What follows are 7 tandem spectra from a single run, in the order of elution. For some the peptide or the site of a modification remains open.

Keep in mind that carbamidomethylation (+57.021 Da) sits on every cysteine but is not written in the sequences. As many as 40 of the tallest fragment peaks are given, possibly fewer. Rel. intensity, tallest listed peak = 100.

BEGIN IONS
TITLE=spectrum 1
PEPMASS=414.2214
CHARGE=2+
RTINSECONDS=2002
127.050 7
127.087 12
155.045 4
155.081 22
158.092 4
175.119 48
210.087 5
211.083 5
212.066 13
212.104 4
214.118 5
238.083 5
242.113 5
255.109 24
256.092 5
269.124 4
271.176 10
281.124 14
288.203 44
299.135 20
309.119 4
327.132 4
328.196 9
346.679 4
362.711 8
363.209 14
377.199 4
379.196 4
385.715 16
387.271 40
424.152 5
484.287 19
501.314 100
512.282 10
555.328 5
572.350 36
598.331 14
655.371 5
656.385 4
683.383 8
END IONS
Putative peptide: GN(-nh3)TANVLR, long shot, 35%; or GN(-nh3)TANVIR, long shot, 35%
I/L variants: identical fragment masses.
Peak assignments for the leading candidate: 175.119 y1, 288.203 y2, 387.271 y3, 501.314 y4, 572.350 y5, 385.715 y7^2, 155.045 b2, 256.092 b3, 327.132 b4, 158.092 y1-17, 271.176 y2-17, 484.287 y4-17, 555.328 y5-17, 328.196 y6-18^2, 377.199 y7-17^2, 238.083 b3-18, 309.119 b4-18, 127.050 a2, 299.135 a4, 214.118 int NV

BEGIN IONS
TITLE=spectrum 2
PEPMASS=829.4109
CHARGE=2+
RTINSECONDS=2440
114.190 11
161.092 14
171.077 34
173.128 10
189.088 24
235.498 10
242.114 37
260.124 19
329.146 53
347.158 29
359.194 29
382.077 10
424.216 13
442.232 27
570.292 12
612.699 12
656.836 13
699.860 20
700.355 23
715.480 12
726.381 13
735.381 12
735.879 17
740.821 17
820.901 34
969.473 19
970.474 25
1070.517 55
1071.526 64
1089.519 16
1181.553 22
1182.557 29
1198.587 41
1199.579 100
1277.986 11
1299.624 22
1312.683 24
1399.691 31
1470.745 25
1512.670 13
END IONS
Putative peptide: STASIQTNERPNPDK, near certain, 99%
Protein match: Probable 2-methylcitrate dehydratase (PDH1, Q12428)
Location: 25-39
Residues whose order the peaks leave open: S1-T2, N8-E9, P11-N12, P13-K15
Peak assignments: 359.194 y3, 570.292 y5, 726.381 y6, 969.473 y8, 1070.517 y9, 1198.587 y10, 699.860 y12^2, 735.381 y13^2, 189.088 b2, 260.124 b3, 347.158 b4, 1299.624 b12, 1181.553 y10-17, 171.077 b2-18, 242.114 b3-18, 329.146 b4-18, 442.232 b5-18, 1071.526 b10-17, 161.092 a2, 820.901 p-17^2, 735.879 y13^2 13C, 1182.557 y10-17 13C

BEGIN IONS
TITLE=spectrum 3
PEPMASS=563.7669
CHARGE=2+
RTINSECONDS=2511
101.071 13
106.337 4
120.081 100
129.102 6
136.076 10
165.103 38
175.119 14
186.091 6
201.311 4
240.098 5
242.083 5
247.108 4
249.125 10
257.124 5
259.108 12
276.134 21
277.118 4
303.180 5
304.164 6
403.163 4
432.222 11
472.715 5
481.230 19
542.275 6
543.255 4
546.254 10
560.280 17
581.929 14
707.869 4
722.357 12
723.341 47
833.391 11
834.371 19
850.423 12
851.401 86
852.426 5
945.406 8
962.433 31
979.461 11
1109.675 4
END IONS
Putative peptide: FQQYQQQ(deam)R, toss-up, 50%; or FQQYQQ(deam)QR, toss-up, 45%
The fragments leave the site open.
Protein match: Rhomboid protein 1, mitochondrial (PCP1, P53259)
Location: 94-101
Peak assignments for the leading candidate: 175.119 y1, 304.164 y2, 432.222 y3, 560.280 y4, 723.341 y5, 851.401 y6, 979.461 y7, 276.134 b2, 543.255 y4-17, 834.371 y6-17, 962.433 y7-17, 259.108 b2-17, 257.124 int QQ, 101.071 Imm-Q, 120.081 Imm-F, 136.076 Imm-Y

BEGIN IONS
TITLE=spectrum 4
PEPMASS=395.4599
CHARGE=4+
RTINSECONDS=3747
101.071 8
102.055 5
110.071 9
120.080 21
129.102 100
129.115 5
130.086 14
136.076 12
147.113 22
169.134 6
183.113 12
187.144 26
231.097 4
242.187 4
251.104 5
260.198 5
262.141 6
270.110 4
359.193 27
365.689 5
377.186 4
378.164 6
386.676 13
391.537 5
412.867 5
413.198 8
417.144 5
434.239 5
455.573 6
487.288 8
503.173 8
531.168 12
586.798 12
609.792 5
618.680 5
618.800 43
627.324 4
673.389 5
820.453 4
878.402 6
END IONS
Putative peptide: TLKPGDM(ox)FSVKPDK, likely, 75%; or TLKP(ox)GDMFSVKPDK, long shot, 25%
The fragments leave the site open.
Protein match: Small ribosomal subunit protein uS4m (NAM9, P27929)
Location: 143-156
Peak assignments for the leading candidate: 147.113 y1, 262.141 y2, 359.193 y3, 487.288 y4, 673.389 y6, 820.453 y7, 618.800 y11^2, 412.867 y11^3, 455.573 y12^3, 129.102 y1-18, 130.086 y1-17, 586.798 y11-64^2, 609.792 y11-18^2, 187.144 a2, 242.187 int LK, 270.110 int PGD, 417.144 int PGDM(ox), 120.080 Imm-F

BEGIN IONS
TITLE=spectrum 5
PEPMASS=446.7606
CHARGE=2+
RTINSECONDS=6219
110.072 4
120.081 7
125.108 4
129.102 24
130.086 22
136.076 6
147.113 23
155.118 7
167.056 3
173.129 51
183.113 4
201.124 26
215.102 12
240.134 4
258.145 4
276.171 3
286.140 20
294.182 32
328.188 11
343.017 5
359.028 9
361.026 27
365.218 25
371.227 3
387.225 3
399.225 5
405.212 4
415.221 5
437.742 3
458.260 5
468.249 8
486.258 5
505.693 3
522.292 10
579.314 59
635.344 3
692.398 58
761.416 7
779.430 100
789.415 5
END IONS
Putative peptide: LSGIDKFL, near certain, 99%
Protein match: Alpha-mannosidase (AMS1, P22855)
Location: 425-432
Residues whose order the peaks leave open: K6-F7
Peak assignments: 522.292 y4, 692.398 y6, 779.430 y7, 201.124 b2, 258.145 b3, 371.227 b4, 486.258 b5, 761.416 b7, 183.113 b2-18, 240.134 b3-18, 468.249 b5-18, 173.129 a2, 458.260 a5, 276.171 int KF, 286.140 int GID, 120.081 Imm-F

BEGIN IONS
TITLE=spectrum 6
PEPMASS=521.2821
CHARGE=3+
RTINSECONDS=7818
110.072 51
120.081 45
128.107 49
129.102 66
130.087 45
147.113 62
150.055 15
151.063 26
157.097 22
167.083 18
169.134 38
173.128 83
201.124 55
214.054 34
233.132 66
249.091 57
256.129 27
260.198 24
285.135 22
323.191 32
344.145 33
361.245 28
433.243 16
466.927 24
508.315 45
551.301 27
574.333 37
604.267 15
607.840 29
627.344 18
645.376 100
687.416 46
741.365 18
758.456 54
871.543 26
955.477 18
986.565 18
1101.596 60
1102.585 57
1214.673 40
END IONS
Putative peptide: VTM(ox)IDDLIHFTLK, near certain, 99%
Protein match: Cytochrome b-c1 complex subunit 1, mitochondrial (COR1, P07256)
Location: 337-349
Residues whose order the peaks leave open: V1-T2
Peak assignments: 147.113 y1, 260.198 y2, 361.245 y3, 508.315 y4, 645.376 y5, 323.191 y5^2, 758.456 y6, 871.543 y7, 986.565 y8, 1101.596 y9, 551.301 y9^2, 1214.673 y10, 607.840 y10^2, 201.124 b2, 129.102 y1-18, 130.087 y1-17, 173.128 a2, 249.091 int TM(ox), 285.135 int HF, 344.145 int IDD, 110.072 Imm-H, 120.081 Imm-F

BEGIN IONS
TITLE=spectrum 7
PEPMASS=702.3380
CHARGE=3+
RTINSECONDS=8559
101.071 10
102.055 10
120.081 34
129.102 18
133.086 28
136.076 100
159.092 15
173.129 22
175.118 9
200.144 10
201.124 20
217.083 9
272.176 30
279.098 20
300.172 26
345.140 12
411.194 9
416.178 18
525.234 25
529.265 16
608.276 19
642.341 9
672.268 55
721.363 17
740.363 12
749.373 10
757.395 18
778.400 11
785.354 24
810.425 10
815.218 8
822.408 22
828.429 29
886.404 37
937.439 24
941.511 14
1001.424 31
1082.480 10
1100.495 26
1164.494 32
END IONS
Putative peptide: WLISQEAIYDTIM(ox)NM(diox)TK, very likely, 90%
Protein match: ATP synthase subunit a (ATP6, P00854)
Location: 68-84
Residues whose order the peaks leave open: W1-L2, I3-E6, M15-K17
Peak assignments: 411.194 y3, 525.234 y4, 672.268 y5, 785.354 y6, 886.404 y7, 1001.424 y8, 1164.494 y9, 300.172 b2, 757.395 b6, 828.429 b7, 941.511 b8, 129.102 y1-18, 608.276 y5-64, 822.408 y7-64, 1100.495 y9-64, 740.363 b6-17, 810.425 b7-18, 272.176 a2, 173.129 int IS-28, 201.124 int IS, 217.083 int DT, 279.098 int YD, 345.140 int SQE, 416.178 int SQEA, 101.071 Imm-Q, 102.055 Imm-E, 136.076 Imm-Y, 159.092 Imm-W

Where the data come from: Taxon: Saccharomyces cerevisiae. The study asks how assembly of respiratory complex IV and ATP synthase (complex V) is coordinated in yeast mitochondria, identifying the protein Mra1 as a brake on complex IV assembly. Mitochondria from wild-type and knockout yeast were analysed by complexome profiling (blue-native gel slices) and by differential label-free proteomics of triplicate mitochondrial preparations. Mitochondria solubilised in digitonin for blue-native PAGE slices, or in Laemmli buffer for SDS-PAGE sections; in-gel tryptic digestion; nano-LC C18 reversed phase; Orbitrap Exploris 480, positive mode, data-dependent HCD MS/MS, label-free. Conditions of this sample: material: mitochondria. Digestion enzyme: trypsin. Which instrument? Orbitrap Exploris 480.